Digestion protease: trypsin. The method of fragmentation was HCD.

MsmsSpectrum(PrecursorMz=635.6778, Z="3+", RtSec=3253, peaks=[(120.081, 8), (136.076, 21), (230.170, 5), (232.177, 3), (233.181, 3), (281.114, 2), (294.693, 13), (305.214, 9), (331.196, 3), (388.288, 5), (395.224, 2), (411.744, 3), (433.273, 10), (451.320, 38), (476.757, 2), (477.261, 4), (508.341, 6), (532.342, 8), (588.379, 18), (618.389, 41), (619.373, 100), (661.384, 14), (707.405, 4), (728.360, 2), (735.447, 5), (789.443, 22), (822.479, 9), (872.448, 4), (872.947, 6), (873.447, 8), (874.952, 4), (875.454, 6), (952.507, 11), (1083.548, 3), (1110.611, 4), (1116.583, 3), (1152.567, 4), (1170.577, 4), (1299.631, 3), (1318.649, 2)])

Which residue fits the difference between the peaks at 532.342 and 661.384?
A difference of 129.042 is observed; it matches glutamate (E), residue mass 129.043.

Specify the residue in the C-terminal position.
Lysine (K)

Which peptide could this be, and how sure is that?
* [+304.2071]-QVEQYMSFHK[+304.2071] (confidence 99%)

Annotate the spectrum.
{"451.320": "y1", "789.443": "b4", "136.076": "immonium Y", "588.379": "y2", "661.384": "b3", "294.693": "y2 2+", "952.507": "b5", "433.273": "b1", "822.479": "y4", "305.214": "tag ion", "532.342": "b2", "120.081": "immonium F", "735.447": "y3", "1170.577": "b7", "1152.567": "b7-H2O", "477.261": "y5 2+", "1083.548": "b6", "1299.631": "b8-H2O", "1116.583": "y6", "411.744": "y4 2+", "728.360": "y9-NH3 2+"}

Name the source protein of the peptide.
Potassium/sodium hyperpolarization-activated cyclic nucleotide-gated channel 1 (Hcn1, O88704), residues 402 to 411; the same sequence is also encoded elsewhere (other genes: 3).

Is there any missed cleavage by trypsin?
Missed cleavages: none.

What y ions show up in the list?
y1, y2, y3, y4, y5 and y6.

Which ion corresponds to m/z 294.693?
mz=294.693; ion=y2 2+; description=the last 2 residues (HK), charge 2+